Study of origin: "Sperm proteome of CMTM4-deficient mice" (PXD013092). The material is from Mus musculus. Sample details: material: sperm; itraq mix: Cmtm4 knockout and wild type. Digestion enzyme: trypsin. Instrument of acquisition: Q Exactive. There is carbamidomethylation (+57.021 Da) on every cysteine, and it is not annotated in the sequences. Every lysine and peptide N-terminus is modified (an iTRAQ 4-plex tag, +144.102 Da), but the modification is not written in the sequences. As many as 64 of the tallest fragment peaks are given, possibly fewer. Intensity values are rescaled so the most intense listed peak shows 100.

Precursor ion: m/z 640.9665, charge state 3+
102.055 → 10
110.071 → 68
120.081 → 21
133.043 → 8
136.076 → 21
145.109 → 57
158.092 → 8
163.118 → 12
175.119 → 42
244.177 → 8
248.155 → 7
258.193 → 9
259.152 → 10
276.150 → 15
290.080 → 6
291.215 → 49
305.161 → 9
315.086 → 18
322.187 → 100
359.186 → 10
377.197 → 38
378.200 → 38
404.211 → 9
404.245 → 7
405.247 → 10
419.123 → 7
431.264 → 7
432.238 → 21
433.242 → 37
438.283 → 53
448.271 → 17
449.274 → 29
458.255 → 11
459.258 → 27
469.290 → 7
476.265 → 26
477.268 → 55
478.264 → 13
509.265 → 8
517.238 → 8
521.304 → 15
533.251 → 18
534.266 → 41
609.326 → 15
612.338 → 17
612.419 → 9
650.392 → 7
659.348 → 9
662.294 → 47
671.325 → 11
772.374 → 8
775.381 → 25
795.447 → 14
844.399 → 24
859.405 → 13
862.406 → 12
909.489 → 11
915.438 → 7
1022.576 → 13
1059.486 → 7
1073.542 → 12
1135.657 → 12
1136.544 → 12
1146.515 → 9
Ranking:
1. VCEELSAESTHPDFR - confident, 99%
Calculated mass: 1919.8805 Da | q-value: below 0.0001
Ions assigned: 175.119 (y1+), 322.187 (y2+), 534.266 (y4+), 671.325 (y5+), 772.374 (y6+), 859.405 (y7+), 1059.486 (y9+), 1146.515 (y10+), 244.177 (b1+), 404.211 (b2+), 533.251 (b3+), 662.294 (b4+), 775.381 (b5+), 862.406 (b6+), 158.092 (y1-NH3+), 305.161 (y2-NH3+), 517.238 (y4-NH3+), 844.399 (b6-H2O+), 915.438 (b7-H2O+), 419.123 (internal-CEE), 102.055 (E immonium), 110.071 (H immonium), 120.081 (F immonium), 133.043 (C(cam) immonium), 145.109 (intact tag)